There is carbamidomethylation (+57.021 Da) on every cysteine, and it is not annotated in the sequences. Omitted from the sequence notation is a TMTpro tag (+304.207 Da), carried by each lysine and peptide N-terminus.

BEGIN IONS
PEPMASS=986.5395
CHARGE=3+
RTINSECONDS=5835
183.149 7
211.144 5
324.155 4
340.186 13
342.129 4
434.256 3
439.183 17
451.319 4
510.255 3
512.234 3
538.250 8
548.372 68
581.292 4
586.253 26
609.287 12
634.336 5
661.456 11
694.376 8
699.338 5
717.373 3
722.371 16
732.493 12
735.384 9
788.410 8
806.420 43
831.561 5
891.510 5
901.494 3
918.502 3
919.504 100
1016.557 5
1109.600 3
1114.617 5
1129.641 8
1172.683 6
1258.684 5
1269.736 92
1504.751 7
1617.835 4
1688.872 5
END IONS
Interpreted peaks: 451.319 y1, 548.372 y2, 661.456 y3, 732.493 y4, 831.561 y5, 1172.683 y8, 1269.736 y9, 434.256 b1, 634.336 b3, 735.384 b4, 806.420 b5, 919.504 b6, 1016.557 b7, 1129.641 b8, 1258.684 b9, 1504.751 b11, 1617.835 b12, 1688.872 b13, 717.373 b4-H2O, 788.410 b5-H2O, 901.494 b6-H2O, 891.510 a6, 183.149 internal-LP-CO, 211.144 internal-LP, 324.155 internal-PPE, 340.186 internal-PIE, 342.129 internal-PED, 439.183 internal-PPED, 512.234 internal-PEDVA, 538.250 internal-PPEDV, 586.253 internal-PIEMD, 609.287 internal-PPEDVA, 699.338 internal-PIEMDL
Suggested sequence: EAETALPIEMDLAPPEDVALPK
Confidence: confident
Modifications: only the fixed ones
Error: +0.1 ppm
Share of listed intensity explained: 92%
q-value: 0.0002
Source protein: Microtubule-associated protein 4 (Map4, Q5M7W5)
Protein's organism: Rattus norvegicus
Observed mass: 2956.597 Da
Residues whose order the peaks leave open: A2-E3, M10-D11, P15-D17

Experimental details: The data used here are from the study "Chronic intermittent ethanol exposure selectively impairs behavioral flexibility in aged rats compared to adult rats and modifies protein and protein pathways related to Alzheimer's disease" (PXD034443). Organism of origin: Rattus norvegicus. Recorded for this sample: material: hippocampus; time: young adult (8 weeks old at start); tmt mix: ethanol gavage and water gavage rats; fraction: 17. Protease: trypsin. The peptides were measured on Q Exactive HF.